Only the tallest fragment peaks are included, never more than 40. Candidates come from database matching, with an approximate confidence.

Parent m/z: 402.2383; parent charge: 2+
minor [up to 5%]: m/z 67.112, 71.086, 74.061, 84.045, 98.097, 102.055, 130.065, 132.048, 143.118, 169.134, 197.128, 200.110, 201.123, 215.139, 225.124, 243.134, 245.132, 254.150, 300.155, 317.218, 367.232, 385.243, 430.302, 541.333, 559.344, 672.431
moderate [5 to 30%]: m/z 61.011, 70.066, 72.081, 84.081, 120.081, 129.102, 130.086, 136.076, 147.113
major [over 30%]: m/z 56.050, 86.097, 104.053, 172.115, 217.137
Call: MLELGIK (65%) or MIELAVK (20%)
The fragments do not clearly separate these candidates.
Neutral mass: 802.462 Da
Fragment annotation, taking the likeliest candidate:
84.045	immonium E-H2O
84.081	immonium K-NH3
86.097	immonium L/I
102.055	immonium E
104.053	immonium M
129.102	y1-H2O
130.086	y1-NH3
147.113	y1
215.139	LE-CO internal
217.137	a2
225.124	LE-H2O internal
243.134	LE internal
245.132	b2
300.155	ELG internal
317.218	y3
430.302	y4
541.333	y5-H2O
559.344	y5
672.431	y6

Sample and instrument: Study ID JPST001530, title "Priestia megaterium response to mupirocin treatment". The specimen is from Priestia megaterium NBRC 15308 = ATCC 14581. Sample details: strain: NBRC 15308 (ATCC 14581). For digestion, trypsin was used. MS instrument: Q Exactive.